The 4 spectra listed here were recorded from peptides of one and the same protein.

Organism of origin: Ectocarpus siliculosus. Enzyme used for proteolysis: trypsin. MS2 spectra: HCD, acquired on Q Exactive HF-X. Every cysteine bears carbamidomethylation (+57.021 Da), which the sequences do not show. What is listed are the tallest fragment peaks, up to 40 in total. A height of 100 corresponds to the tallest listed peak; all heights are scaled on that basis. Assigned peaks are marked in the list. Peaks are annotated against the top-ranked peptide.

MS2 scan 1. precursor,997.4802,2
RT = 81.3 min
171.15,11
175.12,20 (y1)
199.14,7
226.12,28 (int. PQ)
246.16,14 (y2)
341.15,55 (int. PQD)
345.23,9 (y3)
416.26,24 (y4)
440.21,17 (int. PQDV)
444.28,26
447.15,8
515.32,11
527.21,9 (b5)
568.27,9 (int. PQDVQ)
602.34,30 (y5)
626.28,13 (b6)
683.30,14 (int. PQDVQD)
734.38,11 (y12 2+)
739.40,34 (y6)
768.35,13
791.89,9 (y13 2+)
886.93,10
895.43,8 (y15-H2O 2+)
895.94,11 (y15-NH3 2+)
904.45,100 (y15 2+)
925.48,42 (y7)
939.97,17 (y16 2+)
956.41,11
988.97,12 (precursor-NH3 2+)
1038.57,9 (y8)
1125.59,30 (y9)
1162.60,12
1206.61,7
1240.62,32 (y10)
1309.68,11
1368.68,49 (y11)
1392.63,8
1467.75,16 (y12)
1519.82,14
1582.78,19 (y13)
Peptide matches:
  DAPQDVQDSIWHWAVAR (near certain)

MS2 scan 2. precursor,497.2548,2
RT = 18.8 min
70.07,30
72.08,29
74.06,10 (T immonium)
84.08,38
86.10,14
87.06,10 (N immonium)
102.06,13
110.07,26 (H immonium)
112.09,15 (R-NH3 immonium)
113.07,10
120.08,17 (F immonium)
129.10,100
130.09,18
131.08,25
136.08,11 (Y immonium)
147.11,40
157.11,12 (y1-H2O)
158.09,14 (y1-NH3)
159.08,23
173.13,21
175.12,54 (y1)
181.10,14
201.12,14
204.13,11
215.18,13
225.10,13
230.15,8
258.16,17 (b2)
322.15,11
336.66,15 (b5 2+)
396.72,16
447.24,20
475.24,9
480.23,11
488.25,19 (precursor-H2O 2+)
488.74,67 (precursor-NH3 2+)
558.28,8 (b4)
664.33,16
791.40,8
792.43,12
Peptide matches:
  RTYHNFR (near certain)

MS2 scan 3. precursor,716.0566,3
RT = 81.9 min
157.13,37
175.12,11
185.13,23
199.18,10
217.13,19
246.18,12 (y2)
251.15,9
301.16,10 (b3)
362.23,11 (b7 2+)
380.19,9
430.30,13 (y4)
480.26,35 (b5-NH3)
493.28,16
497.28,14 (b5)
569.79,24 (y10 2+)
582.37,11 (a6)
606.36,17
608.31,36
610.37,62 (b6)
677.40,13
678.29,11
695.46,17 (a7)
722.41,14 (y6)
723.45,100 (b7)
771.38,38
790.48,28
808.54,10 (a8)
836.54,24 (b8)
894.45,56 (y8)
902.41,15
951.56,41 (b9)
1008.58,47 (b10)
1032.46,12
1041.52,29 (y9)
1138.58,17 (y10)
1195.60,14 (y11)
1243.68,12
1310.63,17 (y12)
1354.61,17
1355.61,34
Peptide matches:
  SGRPVILIDGPFGDYEALVK (near certain)
Probable second peptide in the scan: ALLELHLPPEEMYQSFAR, 3+, precursor 715.37. Ions: 175.12 is y1, 185.13 is b2, 608.31 is y5, 677.40 is b6, 771.38 is y6, 790.48 is b7, 902.41 is y7, 1354.61 is y11

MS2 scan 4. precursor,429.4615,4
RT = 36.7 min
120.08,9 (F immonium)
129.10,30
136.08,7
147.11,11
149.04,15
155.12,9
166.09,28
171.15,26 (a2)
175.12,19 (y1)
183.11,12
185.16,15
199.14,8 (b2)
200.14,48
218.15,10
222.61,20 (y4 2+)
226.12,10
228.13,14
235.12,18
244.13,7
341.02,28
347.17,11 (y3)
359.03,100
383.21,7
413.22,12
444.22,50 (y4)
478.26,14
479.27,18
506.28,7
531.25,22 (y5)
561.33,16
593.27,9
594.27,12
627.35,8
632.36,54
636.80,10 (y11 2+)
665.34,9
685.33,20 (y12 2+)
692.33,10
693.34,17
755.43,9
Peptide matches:
  VVM[Oxidation]PHFDVDKSPGDR (near certain)

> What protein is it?
Mannitol 1-phosphate dehydrogenase (MPDH1, D7FMJ8).

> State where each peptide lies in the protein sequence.
RTYHNFR (24-30), SGRPVILIDGPFGDYEALVK (163-182), VVMPHFDVDKSPGDR (252-266), DAPQDVQDSIWHWAVAR (392-408).

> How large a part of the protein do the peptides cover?
59 of 525 residues (11%).